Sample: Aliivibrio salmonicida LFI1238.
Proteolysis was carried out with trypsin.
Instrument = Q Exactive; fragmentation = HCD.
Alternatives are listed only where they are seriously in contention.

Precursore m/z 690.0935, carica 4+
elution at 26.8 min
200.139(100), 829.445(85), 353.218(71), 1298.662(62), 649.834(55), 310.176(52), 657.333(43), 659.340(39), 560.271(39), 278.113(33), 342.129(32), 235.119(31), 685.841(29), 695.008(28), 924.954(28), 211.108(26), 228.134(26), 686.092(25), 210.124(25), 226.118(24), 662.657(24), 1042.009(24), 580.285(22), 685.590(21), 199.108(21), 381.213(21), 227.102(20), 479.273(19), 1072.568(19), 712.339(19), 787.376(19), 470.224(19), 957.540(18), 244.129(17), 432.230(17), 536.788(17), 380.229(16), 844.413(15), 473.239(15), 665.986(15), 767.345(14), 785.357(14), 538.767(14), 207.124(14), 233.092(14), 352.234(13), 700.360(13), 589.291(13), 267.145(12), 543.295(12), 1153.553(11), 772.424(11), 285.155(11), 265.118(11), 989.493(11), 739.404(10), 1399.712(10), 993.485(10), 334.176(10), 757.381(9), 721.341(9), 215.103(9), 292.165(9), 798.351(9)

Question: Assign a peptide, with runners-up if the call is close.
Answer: QVGIYNPHGQTYTPEDKGIVSYYK [99%]

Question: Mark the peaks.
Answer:
  199.11 int TP
  200.14 a2
  207.12 int PH-CO
  210.12 b2-H2O
  211.11 b2-NH3
  227.10 int PE
  228.13 b2
  235.12 int PH
  244.13 int DK
  265.12 int TY
  267.15 b3-H2O
  278.11 int YN
  285.16 b3
  292.17 y2-H2O
  310.18 y2
  334.18 int GIY
  342.13 int PED
  380.23 b4-H2O
  381.21 b4-NH3
  470.22 int PEDK
  473.24 y3
  479.27 y8++
  536.79 y9++
  538.77 b10-H2O++
  543.30 b5-H2O
  560.27 y4
  589.29 b11-H2O++
  649.83 y11++
  657.33 b6-H2O
  659.34 y5
  685.59 precursor-H2O++++
  685.84 precursor-NH3++++
  686.09 precursor-NH3++++ M+1
  695.01 y18+++
  700.36 y12++
  721.34 b13-H2O++
  772.42 y6
  787.38 y20+++
  829.45 y7
  924.95 y16++
  957.54 y8
  1042.01 y18++
  1072.57 y9
  1298.66 y11
  1399.71 y12

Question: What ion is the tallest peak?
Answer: The peak at m/z 200.139 is the ion a2, which here means the first 2 residues (QV), charge 1+, minus CO.

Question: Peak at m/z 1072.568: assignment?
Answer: The peak at m/z 1072.568 is assigned to y9, which represents the last 9 residues (DKGIVSYYK), charge 1+.

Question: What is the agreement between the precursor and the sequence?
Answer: The m/z should be 690.0934 in theory, so the error is +0.1 ppm.